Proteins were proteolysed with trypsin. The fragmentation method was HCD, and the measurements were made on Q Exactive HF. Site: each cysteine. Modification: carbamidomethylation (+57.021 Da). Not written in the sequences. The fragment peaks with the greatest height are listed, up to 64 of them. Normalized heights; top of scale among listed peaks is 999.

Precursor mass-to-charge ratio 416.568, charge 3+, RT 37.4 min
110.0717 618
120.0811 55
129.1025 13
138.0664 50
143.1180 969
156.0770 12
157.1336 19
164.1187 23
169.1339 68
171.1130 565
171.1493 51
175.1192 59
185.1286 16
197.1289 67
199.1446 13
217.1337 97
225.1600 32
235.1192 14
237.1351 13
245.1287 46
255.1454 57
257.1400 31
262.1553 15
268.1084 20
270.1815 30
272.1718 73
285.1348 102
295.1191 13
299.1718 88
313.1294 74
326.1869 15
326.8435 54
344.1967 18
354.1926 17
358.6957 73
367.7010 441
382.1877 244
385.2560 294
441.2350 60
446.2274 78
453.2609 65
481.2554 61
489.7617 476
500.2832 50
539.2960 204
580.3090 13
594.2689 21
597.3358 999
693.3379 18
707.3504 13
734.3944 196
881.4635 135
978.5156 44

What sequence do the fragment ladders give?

A neutral mass of 1246.682 Da follows from the precursor at m/z 416.568 with charge 3+.

From a start of water plus a proton (19.018), the y ions read from the C-terminal end:
y1 175.1192: +156.1014 = R
y2 272.1718: +97.0526 = P
y3 385.2560: +113.0842 = L/I
y4 500.2832: +115.0272 = D
y5 597.3358: +97.0526 = P
y6 734.3944: +137.0586 = H
y7 881.4635: +147.0691 = F
y8 978.5156: +97.0521 = P
Last y -> MH+ (whole peptide): 269.17 = a mass that would fit L/I + R

b series | from N-terminus | start H+ (1.007):
b2 171.1130: +170.1057 = a mass that would fit A + V, or G + L/I
b3 270.1815: +99.0685 = V

The steps fix (170.1057 Da)VPFHPDLPR, where a mass stands for residues that they leave open. Each L may be isoleucine.

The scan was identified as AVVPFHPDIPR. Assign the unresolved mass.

AV accounts for the 170.1057 gap (calc. 170.106).
Its calculated mass is 1246.682 Da, and the precursor gives 1246.682.

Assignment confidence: confident
Marked peaks: {"y(5)": 597.3358, "a(2)": 143.1180, "immonium H": 110.0717, "b(2)": 171.1130, "y(8)++": 489.7617, "y(6)++": 367.7010, "y(3)": 385.2560, "internal PFH": 382.1877, "y(9)++": 539.2960, "y(6)": 734.3944, "y(7)": 881.4635, "internal FH": 285.1348, "internal PF-CO": 217.1337, "y(5)++": 299.1718, "y(2)": 272.1718, "y(6)-H2O++": 358.6957, "internal VP-CO": 169.1339, "internal VP": 197.1289, "internal VPFH": 481.2554, "y(7)++": 441.2350, "y(1)": 175.1192, "y(2)-NH3": 255.1454, "immonium F": 120.0811, "y(8)+++": 326.8435, "internal VV-CO": 171.1493, "y(4)": 500.2832, "internal PF": 245.1287, "y(8)": 978.5156, "internal FH-CO": 257.1400, "b(3)": 270.1815, "internal PFHPD": 594.2689, "internal VPF": 344.1967, "b(6)++": 326.1869, "internal HP": 235.1192, "internal VV": 199.1446, "internal PFHPDI": 707.3504, "y(5)-NH3": 580.3090}